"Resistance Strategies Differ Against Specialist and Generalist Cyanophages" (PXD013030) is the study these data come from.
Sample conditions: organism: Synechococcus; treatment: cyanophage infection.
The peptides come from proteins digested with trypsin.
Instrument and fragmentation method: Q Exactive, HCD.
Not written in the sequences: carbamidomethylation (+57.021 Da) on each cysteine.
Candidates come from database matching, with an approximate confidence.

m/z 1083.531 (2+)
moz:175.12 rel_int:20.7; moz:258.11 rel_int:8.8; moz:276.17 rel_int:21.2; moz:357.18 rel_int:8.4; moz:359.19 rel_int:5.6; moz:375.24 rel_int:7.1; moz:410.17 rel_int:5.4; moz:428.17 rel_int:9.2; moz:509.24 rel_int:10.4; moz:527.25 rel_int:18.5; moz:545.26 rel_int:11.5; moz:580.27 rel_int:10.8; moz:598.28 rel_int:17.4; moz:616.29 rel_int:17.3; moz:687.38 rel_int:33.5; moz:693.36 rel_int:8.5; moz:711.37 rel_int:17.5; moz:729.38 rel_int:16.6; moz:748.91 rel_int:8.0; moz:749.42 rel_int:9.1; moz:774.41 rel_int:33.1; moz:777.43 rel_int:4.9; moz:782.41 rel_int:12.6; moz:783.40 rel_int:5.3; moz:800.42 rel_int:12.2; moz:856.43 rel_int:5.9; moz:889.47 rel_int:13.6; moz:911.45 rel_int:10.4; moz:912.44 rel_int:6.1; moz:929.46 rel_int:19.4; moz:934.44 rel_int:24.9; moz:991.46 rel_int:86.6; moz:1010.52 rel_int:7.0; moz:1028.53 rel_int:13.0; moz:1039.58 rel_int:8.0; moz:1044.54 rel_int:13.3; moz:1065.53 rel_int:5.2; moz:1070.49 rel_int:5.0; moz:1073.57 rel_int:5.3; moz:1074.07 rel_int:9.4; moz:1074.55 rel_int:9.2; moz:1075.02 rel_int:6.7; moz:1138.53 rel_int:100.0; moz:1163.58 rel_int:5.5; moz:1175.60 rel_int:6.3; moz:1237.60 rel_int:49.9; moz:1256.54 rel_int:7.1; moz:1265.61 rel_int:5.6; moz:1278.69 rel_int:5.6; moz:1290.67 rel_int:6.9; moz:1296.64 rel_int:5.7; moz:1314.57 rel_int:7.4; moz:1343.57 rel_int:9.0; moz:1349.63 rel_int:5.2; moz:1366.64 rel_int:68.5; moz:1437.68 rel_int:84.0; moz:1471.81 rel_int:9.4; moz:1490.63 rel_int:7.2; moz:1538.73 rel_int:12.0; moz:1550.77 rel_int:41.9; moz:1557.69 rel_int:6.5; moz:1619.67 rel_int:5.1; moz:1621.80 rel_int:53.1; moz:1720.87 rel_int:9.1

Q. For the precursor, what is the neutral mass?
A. Using (m/z − 1.00728) × 2, the mass is 2165.047 Da.

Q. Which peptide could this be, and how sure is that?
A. AGESTVALAEVFGCSPNTVTR - 99%

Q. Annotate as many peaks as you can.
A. y1 = 175.12; b3 = 258.11; y2 = 276.17; internal STVA = 359.19; y3 = 375.24; b6-H2O = 527.25; b6 = 545.26; b7-H2O = 598.28; b7 = 616.29; y6 = 687.38; b8-H2O = 711.37; b8 = 729.38; y7 = 774.41; b9-H2O = 782.41; b9 = 800.42; b10 = 929.46; y8 = 934.44; y9 = 991.46; b11-H2O = 1010.52; b11 = 1028.53; precursor-NH3++ = 1075.02; y10 = 1138.53; b12 = 1175.60; y11 = 1237.60; y12-NH3 = 1349.63; y12 = 1366.64; y13 = 1437.68; y14 = 1550.77; y15 = 1621.80; y16 = 1720.87